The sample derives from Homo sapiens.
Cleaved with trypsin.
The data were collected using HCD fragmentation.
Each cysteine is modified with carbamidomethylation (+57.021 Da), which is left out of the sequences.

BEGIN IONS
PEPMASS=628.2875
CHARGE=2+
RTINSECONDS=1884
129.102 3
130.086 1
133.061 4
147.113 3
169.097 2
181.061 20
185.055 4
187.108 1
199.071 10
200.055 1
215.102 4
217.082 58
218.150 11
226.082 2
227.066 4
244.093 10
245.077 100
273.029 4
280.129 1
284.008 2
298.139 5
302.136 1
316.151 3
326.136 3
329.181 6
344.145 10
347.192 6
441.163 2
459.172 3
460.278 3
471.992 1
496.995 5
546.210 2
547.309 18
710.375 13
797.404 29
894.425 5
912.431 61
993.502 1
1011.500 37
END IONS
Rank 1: DQ(+0.98)VDSYSLEAK
ID confidence: 99%
Lower-ranked matches: none
Elemental formula: C53H82N12O23; Source protein: Echinoderm microtubule-associated protein-like 1 (EML1, O00423); Organism: Homo sapiens; Precursor neutral mass: 1254.560 Da; Order not fixed by the main ion series: D1-Q2
What each peak is: 129.102 -> y1-H2O, 130.086 -> y1-NH3, 147.113 -> y1, 187.108 -> internal-VD-CO, 215.102 -> internal-VD, 217.082 -> a2, 218.150 -> y2, 227.066 -> b2-H2O, 245.077 -> b2, 302.136 -> internal-VDS, 316.151 -> a3, 326.136 -> b3-H2O, 329.181 -> y3-H2O, 344.145 -> b3, 347.192 -> y3, 441.163 -> b4-H2O, 459.172 -> b4, 460.278 -> y4, 546.210 -> b5, 547.309 -> y5, 710.375 -> y6, 797.404 -> y7, 894.425 -> y8-H2O, 912.431 -> y8, 1011.500 -> y9